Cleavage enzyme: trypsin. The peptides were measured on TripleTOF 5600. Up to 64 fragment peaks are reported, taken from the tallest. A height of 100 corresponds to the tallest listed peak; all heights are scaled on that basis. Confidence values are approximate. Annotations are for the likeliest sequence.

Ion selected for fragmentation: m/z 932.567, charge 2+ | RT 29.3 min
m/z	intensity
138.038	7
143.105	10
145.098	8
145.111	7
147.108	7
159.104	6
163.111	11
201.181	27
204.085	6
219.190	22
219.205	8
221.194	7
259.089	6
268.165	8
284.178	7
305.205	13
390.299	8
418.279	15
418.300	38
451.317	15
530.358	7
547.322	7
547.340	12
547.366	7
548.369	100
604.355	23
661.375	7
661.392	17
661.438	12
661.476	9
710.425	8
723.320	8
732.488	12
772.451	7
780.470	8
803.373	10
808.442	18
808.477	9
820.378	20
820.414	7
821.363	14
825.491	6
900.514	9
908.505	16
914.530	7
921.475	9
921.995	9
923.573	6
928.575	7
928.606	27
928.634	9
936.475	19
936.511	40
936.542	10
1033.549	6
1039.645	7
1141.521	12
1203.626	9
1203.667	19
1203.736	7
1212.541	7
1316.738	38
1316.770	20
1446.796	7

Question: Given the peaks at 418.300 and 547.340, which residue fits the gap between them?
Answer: Gap of 129.040 observed, consistent with residue mass 129.043 for glutamate (E).

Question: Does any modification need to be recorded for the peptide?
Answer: Yes. To be listed: an iTRAQ 8-plex tag on the N-terminus and an iTRAQ 8-plex tag on K11.

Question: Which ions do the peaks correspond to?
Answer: y2 at 548.369; b5 at 936.511; b1 at 418.300; b9 at 1316.738; y6 at 928.606; b8 at 1203.667; b4 at 808.442; a5 at 908.505; y1 at 451.317; b2 at 547.340; y4 at 732.488; a1 at 390.299; internal-PVA at 268.165; y2-H2O at 530.358; b3 at 661.375; y8 at 1203.736; y7-NH3 at 1039.645; b6 at 1033.549; precursor-H2O++ at 923.573

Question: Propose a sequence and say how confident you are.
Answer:
  (+304.21)-IENFQPVALPK(+304.21): 99%